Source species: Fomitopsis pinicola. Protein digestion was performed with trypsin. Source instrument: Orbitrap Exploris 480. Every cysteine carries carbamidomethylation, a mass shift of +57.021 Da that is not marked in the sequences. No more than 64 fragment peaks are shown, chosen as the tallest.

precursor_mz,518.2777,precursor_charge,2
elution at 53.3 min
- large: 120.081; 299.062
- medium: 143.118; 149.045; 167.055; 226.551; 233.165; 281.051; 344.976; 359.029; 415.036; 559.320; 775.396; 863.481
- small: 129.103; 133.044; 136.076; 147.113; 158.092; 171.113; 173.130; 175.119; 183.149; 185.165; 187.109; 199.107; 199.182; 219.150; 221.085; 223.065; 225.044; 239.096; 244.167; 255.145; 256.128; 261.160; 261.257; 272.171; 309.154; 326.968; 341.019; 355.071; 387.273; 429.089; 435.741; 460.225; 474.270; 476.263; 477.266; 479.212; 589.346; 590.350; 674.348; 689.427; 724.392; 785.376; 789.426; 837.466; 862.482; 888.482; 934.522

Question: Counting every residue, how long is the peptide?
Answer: Length: 9 residues.

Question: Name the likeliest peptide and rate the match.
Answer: FLTDGDVIR
Conf.: 99%
Lower-ranked matches: -

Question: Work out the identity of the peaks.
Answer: y1 175.119, y3 387.273, y5 559.320, y6 674.348, y7 775.396, y8 888.482, b2 261.160, y1-NH3 158.092, y8-H2O^2+ 435.741, a2 233.165, imm(F) 120.081

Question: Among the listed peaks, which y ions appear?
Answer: y1, y3, y5, y6, y7 and y8.

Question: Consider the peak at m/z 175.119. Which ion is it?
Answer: m/z 175.119, ion y1, the last residue (R), charge 1+.